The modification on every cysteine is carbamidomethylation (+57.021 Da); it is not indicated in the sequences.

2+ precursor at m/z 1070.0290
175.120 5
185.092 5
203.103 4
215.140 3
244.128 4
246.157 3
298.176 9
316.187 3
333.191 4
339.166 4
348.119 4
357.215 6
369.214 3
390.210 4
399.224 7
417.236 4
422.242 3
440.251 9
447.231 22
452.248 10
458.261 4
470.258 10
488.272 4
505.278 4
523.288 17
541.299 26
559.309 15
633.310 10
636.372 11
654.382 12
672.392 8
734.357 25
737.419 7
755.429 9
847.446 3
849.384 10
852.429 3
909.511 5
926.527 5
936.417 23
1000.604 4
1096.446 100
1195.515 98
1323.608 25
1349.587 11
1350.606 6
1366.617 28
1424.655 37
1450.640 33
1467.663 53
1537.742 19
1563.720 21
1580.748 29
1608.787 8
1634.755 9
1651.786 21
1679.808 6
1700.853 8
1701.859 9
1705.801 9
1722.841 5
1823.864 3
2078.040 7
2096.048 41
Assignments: 175.120 (y(1)); 246.157 (y(2)); 333.191 (y(3)); 390.210 (y(4)); 447.231 (y(5)); 633.310 (y(6)); 734.357 (y(7)); 849.384 (y(8)); 936.417 (y(9)); 1096.446 (y(10)); 1195.515 (y(11)); 1366.617 (y(12)); 1467.663 (y(13)); 1580.748 (y(14)); 1651.786 (y(15)); 1823.864 (y(17)); 203.103 (b(2)); 316.187 (b(3)); 417.236 (b(4)); 488.272 (b(5)); 559.309 (b(6)); 672.392 (b(7)); 1349.587 (y(12)-17); 1450.640 (y(13)-17); 1563.720 (y(14)-17); 1634.755 (y(15)-17); 1705.801 (y(16)-17); 185.092 (b(2)-18); 298.176 (b(3)-18); 399.224 (b(4)-18); 470.258 (b(5)-18); 541.299 (b(6)-18); 654.382 (b(7)-18); 755.429 (b(8)-18); 926.527 (b(9)-18); 215.140 (int(TL)); 244.128 (int(TAA)); 357.215 (int(LTAA))
Peptide matches:
1. TTLTAALTK(+43.01)VCSDTWGGSAR [0.90]
Elemental formula: C89H147N27O32S | Theoretical neutral mass: 2138.0426 Da | Precursor error: +0.4 ppm | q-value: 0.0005 | From protein: Elongation factor Tu (tufA, P09591)

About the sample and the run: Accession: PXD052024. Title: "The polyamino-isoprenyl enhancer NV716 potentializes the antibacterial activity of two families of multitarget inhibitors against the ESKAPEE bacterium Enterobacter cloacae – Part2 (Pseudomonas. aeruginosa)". The analysed material came from Pseudomonas aeruginosa BWHPSA046. Sample details: strain: PAO1; material: total cell lysate; extract: streptavidin enrichment of desthiobiotin-clicked proteins. The protease here was trypsin. Instrument: Q Exactive Plus. Fragment peaks have been charge-reduced to 1+ wherever their charge could be determined.